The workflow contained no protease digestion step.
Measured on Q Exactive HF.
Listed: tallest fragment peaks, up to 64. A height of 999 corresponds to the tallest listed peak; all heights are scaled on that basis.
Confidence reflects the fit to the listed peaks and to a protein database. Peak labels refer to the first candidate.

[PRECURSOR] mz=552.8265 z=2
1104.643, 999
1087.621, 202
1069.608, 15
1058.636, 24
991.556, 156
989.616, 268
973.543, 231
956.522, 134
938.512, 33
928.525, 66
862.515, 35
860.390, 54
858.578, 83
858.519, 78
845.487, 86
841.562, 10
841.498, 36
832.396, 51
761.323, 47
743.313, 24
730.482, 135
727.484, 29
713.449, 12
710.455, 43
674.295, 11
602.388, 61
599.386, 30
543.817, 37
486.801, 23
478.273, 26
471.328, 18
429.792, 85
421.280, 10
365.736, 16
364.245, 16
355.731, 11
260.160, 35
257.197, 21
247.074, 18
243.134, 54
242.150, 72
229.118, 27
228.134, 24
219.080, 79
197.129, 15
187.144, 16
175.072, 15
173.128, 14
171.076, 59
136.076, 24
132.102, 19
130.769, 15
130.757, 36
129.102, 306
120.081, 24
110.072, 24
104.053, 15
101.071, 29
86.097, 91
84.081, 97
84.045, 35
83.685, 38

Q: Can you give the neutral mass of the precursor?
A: 1103.638 Da, i.e. (m/z − 1.00728) × 2.

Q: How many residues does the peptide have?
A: A total of 9 residues.

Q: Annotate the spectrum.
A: 1104.643 parent, 989.616 y8, 973.543 b8, 730.482 y6, 956.522 b8-NH3, 84.081 Imm-K-NH3, 86.097 Imm-L/I, 845.487 b7, 429.792 y7++, 858.578 y7, 219.080 a2, 242.150 y2-H2O, 602.388 y5, 243.134 y2-NH3, 543.817 parent-H2O++, 260.160 y2, 84.045 Imm-Q-NH3, 101.071 Imm-Q, 478.273 b8-H2O++, 486.801 y8-NH3++, 132.102 y1, 471.328 int. KKTL, 247.074 b2, 104.053 Imm-M, 713.449 y6-NH3, 421.280 y7-NH3++

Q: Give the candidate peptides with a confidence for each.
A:
  DMKKKTLQL (0.99)

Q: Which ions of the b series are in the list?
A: b2, b7 and b8.

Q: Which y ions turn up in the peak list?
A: y1, y2, y5, y6, y7 and y8.

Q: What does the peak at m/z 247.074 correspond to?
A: What appears at m/z 247.074 is b2, namely the first 2 residues (DM), charge 1+.